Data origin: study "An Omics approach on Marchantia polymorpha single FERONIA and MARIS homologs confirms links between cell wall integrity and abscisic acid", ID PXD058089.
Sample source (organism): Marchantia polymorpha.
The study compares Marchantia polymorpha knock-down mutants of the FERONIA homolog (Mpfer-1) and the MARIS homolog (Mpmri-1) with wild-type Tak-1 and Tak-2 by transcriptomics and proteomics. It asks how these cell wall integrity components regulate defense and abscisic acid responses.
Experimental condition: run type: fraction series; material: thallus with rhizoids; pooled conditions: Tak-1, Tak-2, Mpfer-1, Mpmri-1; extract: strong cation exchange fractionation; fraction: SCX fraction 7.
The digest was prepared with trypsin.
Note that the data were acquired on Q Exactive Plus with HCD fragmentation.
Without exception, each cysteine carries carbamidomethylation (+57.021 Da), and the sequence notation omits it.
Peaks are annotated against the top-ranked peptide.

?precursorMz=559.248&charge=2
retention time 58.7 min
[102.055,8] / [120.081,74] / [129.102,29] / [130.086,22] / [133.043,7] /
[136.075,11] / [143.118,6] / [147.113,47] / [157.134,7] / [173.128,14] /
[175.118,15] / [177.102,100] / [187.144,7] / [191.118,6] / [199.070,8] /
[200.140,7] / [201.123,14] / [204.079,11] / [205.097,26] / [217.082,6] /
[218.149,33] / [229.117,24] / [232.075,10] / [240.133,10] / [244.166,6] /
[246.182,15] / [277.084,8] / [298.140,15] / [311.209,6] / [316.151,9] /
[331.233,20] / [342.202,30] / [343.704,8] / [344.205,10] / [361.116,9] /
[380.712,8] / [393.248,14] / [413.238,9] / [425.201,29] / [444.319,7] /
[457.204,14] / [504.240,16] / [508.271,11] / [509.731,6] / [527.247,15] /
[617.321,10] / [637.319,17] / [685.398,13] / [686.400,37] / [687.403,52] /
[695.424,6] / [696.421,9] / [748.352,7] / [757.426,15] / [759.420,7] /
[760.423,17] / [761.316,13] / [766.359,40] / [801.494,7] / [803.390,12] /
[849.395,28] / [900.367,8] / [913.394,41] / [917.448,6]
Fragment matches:
  147.113 y1
  246.182 y2
  393.248 y3
  508.271 y4
  637.319 y5
  766.359 y6
  913.394 y7
  457.204 y7(2+)
  205.097 b2
  129.102 y1-H2O
  130.086 y1-NH3
  748.352 y6-H2O
  849.395 y7-CH4SO
  425.201 y7-CH4SO(2+)
  177.102 a2
  527.247 precursor-CH4SO(2+)
  102.055 imm E
  120.081 imm F
Likeliest peptide: GFM[+15.9949]EEDFVK
Certainty: 99%
Mods: oxidation on M3
Molecular formula: C50H72N10O17S
Bonds covered: 7 of 8
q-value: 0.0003
Protein match: Serine hydroxymethyltransferase (AXG93_3384s1890, A0A176WFM8)
Position in protein: 457-465
Protein's organism: Marchantia polymorpha
Stretches of unproven order: G1-F2